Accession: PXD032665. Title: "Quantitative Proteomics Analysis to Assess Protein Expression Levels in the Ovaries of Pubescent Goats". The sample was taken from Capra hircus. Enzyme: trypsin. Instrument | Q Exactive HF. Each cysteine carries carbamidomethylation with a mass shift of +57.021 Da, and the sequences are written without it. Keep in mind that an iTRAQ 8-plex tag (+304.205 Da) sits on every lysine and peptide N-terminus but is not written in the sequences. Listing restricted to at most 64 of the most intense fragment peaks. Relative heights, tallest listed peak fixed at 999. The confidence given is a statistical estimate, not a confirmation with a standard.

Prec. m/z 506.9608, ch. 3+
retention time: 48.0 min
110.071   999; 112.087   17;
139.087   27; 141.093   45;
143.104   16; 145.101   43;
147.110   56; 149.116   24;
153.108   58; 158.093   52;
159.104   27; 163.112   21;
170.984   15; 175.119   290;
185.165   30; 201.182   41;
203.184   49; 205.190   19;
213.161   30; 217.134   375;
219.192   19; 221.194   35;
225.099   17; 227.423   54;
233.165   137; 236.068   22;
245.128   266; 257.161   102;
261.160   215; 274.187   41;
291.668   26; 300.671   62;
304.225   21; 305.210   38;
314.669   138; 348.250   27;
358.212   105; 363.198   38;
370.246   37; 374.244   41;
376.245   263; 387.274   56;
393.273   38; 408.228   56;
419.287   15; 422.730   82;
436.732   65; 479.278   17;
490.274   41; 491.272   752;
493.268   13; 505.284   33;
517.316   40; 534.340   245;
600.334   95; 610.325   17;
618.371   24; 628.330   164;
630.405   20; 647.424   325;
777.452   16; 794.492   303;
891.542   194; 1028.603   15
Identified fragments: immonium H at 110.071, immonium R-NH3 at 112.087, y1-NH3+ at 158.093, y1+ at 175.119, int. LV-CO at 185.165, int. LV at 213.161, int. PF-CO at 217.134, int. FI-CO at 233.165, int. PF at 245.128, y2-NH3+ at 257.161, int. FI at 261.160, y2+ at 274.187, tag ion at 305.210, b3++ at 314.669, a1+ at 348.250, int. PFI at 358.212, b4++ at 363.198, y3-NH3+ at 370.246, int. IFL at 374.244, b1+ at 376.245, y3+ at 387.274, int. FIF at 408.228, b5++ at 436.732, b2+ at 491.272, b6++ at 493.268, int. PFIF at 505.284, y4-NH3+ at 517.316, y4+ at 534.340, a3+ at 600.334, b3-H2O+ at 610.325, b3+ at 628.330, y5-NH3+ at 630.405, y5+ at 647.424, y6+ at 794.492, y7+ at 891.542, y8+ at 1028.603
Matches:
- ADHPFIFLVR | firm
Molecular formula: C66[13C]7H111N18[15N]O16 | Monoisotopic mass: 1517.8661 Da | Mass error: -3.7 ppm | Matched intensity: 86% | Measured neutral mass: 1517.861 Da | Cleavage: one end was not made by the enzyme | Order not fixed by the main ion series: none